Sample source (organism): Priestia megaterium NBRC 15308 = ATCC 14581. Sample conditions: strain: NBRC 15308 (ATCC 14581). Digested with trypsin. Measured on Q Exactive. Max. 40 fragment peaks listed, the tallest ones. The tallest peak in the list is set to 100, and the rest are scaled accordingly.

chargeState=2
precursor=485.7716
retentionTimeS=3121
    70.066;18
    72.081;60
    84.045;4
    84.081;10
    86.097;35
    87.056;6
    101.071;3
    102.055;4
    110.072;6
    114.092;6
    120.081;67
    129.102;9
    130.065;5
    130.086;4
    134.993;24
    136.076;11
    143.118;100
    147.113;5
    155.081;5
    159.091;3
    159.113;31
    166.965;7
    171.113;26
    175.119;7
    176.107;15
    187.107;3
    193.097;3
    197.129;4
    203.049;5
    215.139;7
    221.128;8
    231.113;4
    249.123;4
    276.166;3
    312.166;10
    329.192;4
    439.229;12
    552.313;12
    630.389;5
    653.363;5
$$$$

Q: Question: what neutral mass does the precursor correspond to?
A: 969.529 Da. Working: subtract the proton mass 1.00728 from the m/z, then multiply by 2.

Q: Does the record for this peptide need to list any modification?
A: No, none.

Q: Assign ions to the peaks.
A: y2+ +RT 276.166 | y3+ +Y 439.229 | y4+ +I 552.313 | y5+ +T 653.363 | b2+ +AV 171.113 | y1-H2O+ 102.055 | a2+ 143.118 | internal-TI-H2O 197.129 | internal-TI 215.139 | internal-FT-CO 221.128 | internal-FT-H2O 231.113 | internal-FT 249.123 | imm V 72.081 | imm L/I 86.097 | imm F 120.081 | imm Y 136.076

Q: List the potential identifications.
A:
#1 AVFTIYRT (confidence 99%)

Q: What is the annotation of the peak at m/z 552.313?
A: The peak at m/z 552.313 belongs to y4+, i.e. the last 4 residues (IYRT), charge 1+.